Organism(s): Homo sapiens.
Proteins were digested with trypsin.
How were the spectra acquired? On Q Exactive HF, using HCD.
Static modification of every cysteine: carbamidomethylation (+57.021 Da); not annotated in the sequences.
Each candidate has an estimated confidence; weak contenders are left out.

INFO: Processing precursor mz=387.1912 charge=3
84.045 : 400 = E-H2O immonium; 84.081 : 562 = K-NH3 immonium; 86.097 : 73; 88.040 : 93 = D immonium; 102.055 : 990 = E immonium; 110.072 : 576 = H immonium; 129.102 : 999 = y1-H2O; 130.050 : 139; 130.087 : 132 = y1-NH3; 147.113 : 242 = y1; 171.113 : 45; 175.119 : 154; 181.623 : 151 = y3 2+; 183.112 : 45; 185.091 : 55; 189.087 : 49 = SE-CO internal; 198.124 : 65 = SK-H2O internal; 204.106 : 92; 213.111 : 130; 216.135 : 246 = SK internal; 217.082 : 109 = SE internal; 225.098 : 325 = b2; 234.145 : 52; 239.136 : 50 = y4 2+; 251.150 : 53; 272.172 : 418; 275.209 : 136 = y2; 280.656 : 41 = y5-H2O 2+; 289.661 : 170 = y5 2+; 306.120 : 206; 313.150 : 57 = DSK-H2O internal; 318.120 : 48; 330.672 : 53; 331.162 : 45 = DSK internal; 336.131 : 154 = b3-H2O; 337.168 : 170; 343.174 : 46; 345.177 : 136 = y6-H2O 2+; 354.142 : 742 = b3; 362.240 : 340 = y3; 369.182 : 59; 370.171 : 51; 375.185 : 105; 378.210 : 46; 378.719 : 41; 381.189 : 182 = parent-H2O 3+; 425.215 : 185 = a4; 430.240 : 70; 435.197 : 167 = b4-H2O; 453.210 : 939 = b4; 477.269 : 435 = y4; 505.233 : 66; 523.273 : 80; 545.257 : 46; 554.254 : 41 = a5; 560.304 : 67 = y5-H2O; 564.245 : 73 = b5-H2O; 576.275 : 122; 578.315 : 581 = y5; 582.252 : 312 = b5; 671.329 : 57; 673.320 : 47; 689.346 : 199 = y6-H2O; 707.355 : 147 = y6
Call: HSEVETDSKK - high
Formula: C47H78N14O20 | Precursor error: +0.1 ppm | Explained intensity: 80% | Bonds covered: 8 of 9 | Protein: Cell growth-regulating nucleolar protein (LYAR, Q9NX58) | Observed mass: 1158.552 Da